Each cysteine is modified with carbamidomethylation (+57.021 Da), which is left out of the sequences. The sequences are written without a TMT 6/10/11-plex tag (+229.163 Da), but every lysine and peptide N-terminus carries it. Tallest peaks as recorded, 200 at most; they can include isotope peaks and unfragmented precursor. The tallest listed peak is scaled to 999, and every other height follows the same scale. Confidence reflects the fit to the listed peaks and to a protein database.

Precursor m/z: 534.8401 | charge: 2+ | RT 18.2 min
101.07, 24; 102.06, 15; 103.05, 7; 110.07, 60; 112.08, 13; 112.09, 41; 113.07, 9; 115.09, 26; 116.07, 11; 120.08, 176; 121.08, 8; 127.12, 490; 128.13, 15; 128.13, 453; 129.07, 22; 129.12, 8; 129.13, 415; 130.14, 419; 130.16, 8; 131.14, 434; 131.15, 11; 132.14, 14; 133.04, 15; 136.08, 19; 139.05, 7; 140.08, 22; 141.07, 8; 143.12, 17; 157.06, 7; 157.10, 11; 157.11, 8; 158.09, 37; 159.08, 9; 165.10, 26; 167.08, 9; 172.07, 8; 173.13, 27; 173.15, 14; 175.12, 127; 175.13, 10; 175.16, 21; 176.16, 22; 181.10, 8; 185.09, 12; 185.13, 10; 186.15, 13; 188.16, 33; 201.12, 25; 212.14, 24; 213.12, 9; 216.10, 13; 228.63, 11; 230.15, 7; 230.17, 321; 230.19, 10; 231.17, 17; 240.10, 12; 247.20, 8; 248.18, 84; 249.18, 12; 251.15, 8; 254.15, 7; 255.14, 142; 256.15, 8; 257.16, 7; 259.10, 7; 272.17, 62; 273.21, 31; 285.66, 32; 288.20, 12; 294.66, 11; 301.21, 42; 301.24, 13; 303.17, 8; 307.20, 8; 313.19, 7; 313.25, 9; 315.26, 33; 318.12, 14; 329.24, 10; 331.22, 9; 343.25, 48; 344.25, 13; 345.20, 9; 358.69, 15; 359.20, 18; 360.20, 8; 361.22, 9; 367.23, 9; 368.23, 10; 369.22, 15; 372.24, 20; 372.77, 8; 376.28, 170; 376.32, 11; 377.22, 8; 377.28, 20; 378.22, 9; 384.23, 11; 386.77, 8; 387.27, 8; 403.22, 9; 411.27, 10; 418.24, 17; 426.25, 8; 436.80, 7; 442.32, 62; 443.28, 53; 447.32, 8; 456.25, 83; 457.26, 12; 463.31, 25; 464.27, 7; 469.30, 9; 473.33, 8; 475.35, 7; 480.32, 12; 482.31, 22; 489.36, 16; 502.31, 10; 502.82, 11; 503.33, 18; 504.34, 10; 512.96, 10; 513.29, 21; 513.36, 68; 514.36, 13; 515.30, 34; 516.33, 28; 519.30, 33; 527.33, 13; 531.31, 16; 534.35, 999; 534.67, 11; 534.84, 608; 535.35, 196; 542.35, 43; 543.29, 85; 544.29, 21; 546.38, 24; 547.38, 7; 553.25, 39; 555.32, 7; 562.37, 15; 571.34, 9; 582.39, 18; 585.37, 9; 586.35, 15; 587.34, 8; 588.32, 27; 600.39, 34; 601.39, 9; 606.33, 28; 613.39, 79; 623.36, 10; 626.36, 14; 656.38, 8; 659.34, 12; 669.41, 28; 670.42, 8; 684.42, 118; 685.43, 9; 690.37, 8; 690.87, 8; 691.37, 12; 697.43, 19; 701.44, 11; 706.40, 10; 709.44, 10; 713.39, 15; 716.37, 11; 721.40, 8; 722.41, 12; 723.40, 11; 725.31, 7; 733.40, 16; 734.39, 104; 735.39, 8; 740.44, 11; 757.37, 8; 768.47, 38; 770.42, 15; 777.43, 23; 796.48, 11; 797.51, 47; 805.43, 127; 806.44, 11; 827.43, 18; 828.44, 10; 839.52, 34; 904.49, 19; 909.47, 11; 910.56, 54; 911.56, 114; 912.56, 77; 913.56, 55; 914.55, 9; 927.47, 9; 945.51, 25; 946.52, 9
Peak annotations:
m/z 534.84: prec(2+)
m/z 127.12: tag reporter
m/z 128.13: tag reporter
m/z 131.14: tag reporter
m/z 130.14: tag reporter
m/z 129.13: tag reporter
m/z 230.17: tag ion
m/z 535.35: prec(2+) 13C
m/z 255.14: y2-17
m/z 175.12: y1
m/z 684.42: b6
m/z 613.39: b5
m/z 272.17: y2
m/z 443.28: b3
m/z 797.51: b7
m/z 542.35: b4
m/z 301.21: b1
m/z 112.09: immonium R-17
m/z 768.47: y8
m/z 158.09: y1-17
m/z 273.21: a1
m/z 372.24: b2
m/z 697.43: y7
m/z 231.17: tag ion 13C
m/z 128.13: tag reporter
m/z 132.14: tag reporter 13C
m/z 527.33: y5
m/z 131.15: tag reporter
m/z 368.23: y3-17
m/z 685.43: b6 13C
m/z 256.15: y2-17 13C
m/z 157.11: y1-18
m/z 313.19: int(AAVA)
Sequence: AAAVAALPR, probability 0.99
Modifications: only the fixed ones
Chemical formula: C45[13C]4H86N13[15N]O12
Mass error: +0.2 ppm
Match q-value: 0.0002
Source protein: RNA exonuclease 4 (REXO4, A0A8V1AHV0)
Species: Gallus gallus
Precursor neutral mass: 1067.666 Da

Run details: The sample derives from Gallus gallus. Conditions of this sample: strain: specific-pathogen-free chicken; material: bursa of Fabricius; fraction: 5. The proteins were cleaved with trypsin. Spectra from Q Exactive Plus, fragmentation method HCD.